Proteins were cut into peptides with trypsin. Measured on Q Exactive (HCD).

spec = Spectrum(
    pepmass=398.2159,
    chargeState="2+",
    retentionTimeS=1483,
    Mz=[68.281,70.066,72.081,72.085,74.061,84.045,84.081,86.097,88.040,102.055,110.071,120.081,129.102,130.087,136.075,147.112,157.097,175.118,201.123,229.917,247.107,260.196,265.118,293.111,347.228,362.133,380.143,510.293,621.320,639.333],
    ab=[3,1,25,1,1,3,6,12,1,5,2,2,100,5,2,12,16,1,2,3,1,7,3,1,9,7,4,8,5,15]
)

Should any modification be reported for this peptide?
No modification to report.

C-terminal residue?
Lysine, K.

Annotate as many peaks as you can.
y1: 147.11
y2: 260.20
y3: 347.23
y4: 510.29
y5: 639.33
b2: 157.10
y1-NH3: 130.09
y5-H2O: 621.32
a2: 129.10
int. SL: 201.12
int. EY-CO: 265.12
int. EY: 293.11
int. EYS-H2O: 362.13
int. EYS: 380.14
V immonium: 72.08
E-H2O immonium: 84.05
K-NH3 immonium: 84.08
L/I immonium: 86.10
E immonium: 102.06
Y immonium: 136.08

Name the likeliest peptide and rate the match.
#1 GVEYSLK | near certain

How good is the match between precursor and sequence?
m/z calculated: 398.2160. Resulting error: -0.2 ppm.